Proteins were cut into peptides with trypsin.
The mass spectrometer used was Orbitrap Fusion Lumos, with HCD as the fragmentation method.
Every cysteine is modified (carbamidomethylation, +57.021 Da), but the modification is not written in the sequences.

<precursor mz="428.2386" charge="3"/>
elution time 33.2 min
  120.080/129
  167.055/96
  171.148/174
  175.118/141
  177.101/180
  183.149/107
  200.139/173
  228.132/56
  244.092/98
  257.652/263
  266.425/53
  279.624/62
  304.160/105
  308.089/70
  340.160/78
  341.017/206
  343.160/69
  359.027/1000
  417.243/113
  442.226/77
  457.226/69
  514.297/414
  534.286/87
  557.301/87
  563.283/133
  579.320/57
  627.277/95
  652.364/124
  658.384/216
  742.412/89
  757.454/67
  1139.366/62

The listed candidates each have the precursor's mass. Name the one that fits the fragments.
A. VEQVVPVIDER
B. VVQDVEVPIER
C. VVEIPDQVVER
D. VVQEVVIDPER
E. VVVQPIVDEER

Which one? B, VVQDVEVPIER. Totals of matched b and y ions: 3 for A, 7 for B, 2 for C, 2 for D and 2 for E.

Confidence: 0.99
Peaks accounted for: 171.148 a2, 175.118 y1, 257.652 y4^2, 304.160 y2, 343.160 internal VQD, 417.243 y3, 442.226 b4, 514.297 y4, 742.412 y6